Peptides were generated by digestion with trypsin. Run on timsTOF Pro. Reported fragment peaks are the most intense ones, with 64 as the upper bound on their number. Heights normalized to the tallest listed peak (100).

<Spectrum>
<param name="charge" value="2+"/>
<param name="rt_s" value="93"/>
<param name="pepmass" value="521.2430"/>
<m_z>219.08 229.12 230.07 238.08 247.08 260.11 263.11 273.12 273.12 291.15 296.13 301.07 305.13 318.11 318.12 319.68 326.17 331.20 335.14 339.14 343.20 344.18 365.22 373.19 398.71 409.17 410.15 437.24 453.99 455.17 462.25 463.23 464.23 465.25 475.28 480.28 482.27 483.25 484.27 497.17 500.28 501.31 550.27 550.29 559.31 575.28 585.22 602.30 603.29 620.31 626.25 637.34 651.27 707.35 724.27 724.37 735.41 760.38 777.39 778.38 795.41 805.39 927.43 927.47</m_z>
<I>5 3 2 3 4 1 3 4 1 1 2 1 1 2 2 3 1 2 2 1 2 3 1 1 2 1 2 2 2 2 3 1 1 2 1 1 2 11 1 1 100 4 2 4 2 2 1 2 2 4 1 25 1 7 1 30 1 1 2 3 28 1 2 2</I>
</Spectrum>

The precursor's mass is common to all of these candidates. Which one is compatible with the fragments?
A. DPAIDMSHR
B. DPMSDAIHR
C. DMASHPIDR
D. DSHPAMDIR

Answer C: DMASHPIDR.

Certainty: firm, 99%
Assignments: 219.08 -> a(2); 229.12 -> int ID; 247.08 -> b(2); 273.12 -> y(2)-17; 296.13 -> int ASH; 318.11 -> b(3); 463.23 -> int HPID; 482.27 -> y(4)-18; 483.25 -> y(4)-17; 500.28 -> y(4); 620.31 -> y(5)-17; 637.34 -> y(5); 707.35 -> y(6)-17; 724.37 -> y(6); 777.39 -> y(7)-18; 778.38 -> y(7)-17; 795.41 -> y(7)